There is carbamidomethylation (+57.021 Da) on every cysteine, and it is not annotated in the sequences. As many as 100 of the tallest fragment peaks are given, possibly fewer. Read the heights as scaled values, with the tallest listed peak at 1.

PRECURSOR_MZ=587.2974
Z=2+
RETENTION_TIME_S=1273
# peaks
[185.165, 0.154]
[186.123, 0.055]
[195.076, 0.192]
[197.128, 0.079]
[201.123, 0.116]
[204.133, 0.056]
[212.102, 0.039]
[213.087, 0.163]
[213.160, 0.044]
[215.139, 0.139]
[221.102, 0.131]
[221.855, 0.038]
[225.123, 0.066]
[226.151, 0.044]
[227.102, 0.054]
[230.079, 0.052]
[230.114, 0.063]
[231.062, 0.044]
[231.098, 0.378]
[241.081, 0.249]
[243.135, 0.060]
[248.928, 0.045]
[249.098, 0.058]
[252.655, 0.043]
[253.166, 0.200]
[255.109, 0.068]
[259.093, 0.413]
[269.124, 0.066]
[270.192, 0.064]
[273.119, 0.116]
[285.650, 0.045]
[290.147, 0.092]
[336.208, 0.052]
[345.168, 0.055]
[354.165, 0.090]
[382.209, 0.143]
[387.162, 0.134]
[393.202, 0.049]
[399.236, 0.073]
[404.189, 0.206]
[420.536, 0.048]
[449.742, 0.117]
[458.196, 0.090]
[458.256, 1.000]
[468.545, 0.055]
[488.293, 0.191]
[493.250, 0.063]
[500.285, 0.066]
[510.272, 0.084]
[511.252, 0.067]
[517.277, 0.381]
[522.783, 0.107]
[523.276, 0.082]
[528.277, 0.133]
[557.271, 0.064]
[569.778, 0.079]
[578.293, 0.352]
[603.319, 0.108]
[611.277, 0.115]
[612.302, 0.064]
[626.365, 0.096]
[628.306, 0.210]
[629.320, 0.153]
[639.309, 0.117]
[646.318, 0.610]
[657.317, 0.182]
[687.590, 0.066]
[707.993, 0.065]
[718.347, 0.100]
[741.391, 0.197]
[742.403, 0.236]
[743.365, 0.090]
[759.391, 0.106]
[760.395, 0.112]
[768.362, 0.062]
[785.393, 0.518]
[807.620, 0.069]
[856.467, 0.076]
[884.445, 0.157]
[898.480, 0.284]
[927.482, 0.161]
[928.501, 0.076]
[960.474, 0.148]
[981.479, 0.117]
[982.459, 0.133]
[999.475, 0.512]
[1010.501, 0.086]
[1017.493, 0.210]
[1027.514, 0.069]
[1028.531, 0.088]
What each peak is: 290.147 is y2 | 404.189 is y3 | 517.277 is y4 | 646.318 is y5 | 458.256 is y7²⁺ | 522.783 is y8²⁺ | 259.093 is b2 | 528.277 is b4 | 657.317 is b5 | 884.445 is b7 | 999.475 is b8 | 273.119 is y2-NH3 | 387.162 is y3-NH3 | 628.306 is y5-H2O | 785.393 is y6-NH3 | 393.202 is y6-NH3²⁺ | 898.480 is y7-NH3 | 449.742 is y7-NH3²⁺ | 1027.514 is y8-NH3 | 241.081 is b2-H2O | 354.165 is b3-H2O | 510.272 is b4-H2O | 511.252 is b4-NH3 | 639.309 is b5-H2O | 981.479 is b8-H2O | 982.459 is b8-NH3 | 231.098 is a2 | 500.285 is a4 | 578.293 is precursor-H2O²⁺ | 215.139 is internal-EL-CO | 225.123 is internal-EL-H2O | 230.079 is internal-ND | 243.135 is internal-EL | 270.192 is internal-LR | 399.236 is internal-ELR
Best match: EELRELNDR [very high, 99%]
Modifications: none
Explained intensity: 59%
Backbone bonds with an ion: 7 of 8
Neutral mass: 1172.580 Da
Stretches of unproven order: L3-R4

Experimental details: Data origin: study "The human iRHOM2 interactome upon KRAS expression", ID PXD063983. Source organism: Homo sapiens. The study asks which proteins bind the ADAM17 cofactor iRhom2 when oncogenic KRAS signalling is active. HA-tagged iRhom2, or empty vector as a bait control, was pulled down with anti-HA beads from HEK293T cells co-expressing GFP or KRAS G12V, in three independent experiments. Conditions of this sample: material: cells (anti-HA immunoprecipitate); genotype: HA-iRhom2 wild type; treatment: GFP control; medium: DMEM high glucose with 10% FBS; extract: anti-HA pull-down, on-bead tryptic digest. Digestion of the proteins employed trypsin. The instrument was Q Exactive, and the fragmentation method was HCD.